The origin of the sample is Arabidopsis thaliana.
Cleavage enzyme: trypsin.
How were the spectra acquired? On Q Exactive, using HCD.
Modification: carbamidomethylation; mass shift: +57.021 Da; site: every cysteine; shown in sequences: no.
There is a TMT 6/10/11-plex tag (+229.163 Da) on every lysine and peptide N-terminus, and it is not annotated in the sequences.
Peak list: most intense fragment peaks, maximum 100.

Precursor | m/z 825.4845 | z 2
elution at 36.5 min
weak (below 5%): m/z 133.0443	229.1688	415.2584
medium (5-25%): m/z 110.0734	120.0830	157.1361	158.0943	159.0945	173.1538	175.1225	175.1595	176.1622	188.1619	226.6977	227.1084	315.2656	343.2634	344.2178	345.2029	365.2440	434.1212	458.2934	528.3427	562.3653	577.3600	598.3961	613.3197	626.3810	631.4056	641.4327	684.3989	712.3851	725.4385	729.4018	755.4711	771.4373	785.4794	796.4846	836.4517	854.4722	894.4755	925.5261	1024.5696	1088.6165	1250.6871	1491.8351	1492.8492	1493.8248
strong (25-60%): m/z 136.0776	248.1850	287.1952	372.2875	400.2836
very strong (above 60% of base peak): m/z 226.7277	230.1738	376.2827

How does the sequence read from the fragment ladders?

The precursor appears at m/z 825.4845 with charge 2+; its neutral mass is 1648.954 Da.

Reading from the C-terminal end, the y series starts at water plus a proton (19.018):
y1 376.2827: +357.2649 = K(+229.16)
y2 562.3653: +186.0826 = W
y4 854.4722: +292.1069 = a gap that could be E + Y
y6 1024.5696: +170.0974 = a gap that could be A + V, or G + L/I
Intact peptide (MH+) less the final y ion: 625.39 = unidentified residues

b series (read from the N-terminus; start 1.007, a proton):
b1 287.1952: +286.1879 = G with the terminal +229.16
b2 400.2836: +113.0884 = L/I
b4 626.3810: +226.0974 = a gap that could be E + P
b5 725.4385: +99.0575 = V
b6 796.4846: +71.0461 = A
b7 925.5261: +129.0415 = E
Interval from the last b ion to the full peptide (MH+ less H2O): 706.43 = unidentified residues

Given the precursor mass, the b ion at 925.5261 and the y ion at 562.3653 break bonds that are 163.08 apart: Y

So far the sequence reads GL[gap 226.0974]VAEYWK, with masses in place of the unread parts. Leu and Ile weigh the same, so both are written L.

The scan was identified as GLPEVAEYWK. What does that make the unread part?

PE weighs 226.095, for the gap of 226.0974.
Total: 1648.923 Da calculated, 1648.954 Da from the precursor.

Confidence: very high
Assigned peaks:
136.08,Y immonium
159.09,W immonium
230.17,whole tag
287.20,b1
372.29,a2
376.28,y1
400.28,b2
562.37,y2
626.38,b4
725.44,b5
796.48,b6
836.45,y4-18
854.47,y4
925.53,b7
1024.57,y6
1088.62,b8
1250.69,y8